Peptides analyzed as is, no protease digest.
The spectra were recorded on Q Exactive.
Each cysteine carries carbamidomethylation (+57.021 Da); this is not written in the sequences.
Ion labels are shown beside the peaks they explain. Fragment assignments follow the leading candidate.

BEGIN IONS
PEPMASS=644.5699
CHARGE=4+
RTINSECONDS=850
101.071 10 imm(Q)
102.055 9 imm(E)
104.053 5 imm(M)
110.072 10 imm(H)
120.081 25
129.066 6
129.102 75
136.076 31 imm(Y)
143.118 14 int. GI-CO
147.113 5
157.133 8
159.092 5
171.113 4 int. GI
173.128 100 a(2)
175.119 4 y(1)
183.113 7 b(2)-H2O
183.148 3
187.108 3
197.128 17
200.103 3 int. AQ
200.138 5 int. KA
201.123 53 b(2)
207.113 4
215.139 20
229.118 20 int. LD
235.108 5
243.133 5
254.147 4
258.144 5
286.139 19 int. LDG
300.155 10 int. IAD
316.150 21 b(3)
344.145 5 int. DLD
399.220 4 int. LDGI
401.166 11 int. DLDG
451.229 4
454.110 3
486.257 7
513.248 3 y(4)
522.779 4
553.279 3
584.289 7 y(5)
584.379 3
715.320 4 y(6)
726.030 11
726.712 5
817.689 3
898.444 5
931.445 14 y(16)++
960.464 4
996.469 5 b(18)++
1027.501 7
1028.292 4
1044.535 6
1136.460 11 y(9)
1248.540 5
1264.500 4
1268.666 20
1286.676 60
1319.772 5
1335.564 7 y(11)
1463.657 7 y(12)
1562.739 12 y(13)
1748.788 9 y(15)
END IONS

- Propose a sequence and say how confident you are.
  SLDLDGIIADVKAQYEEMANHSR (near certain)

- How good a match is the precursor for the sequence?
  The m/z should be 644.5669 in theory, so the error is +4.7 ppm.

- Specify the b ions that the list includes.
  b2, b3 and b18.

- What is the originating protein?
  Keratin, type II cytoskeletal 7 (Krt7, Q9DCV7), residues 248 to 270.

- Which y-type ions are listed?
  y1, y4, y5, y6, y9, y11, y12, y13, y15 and y16.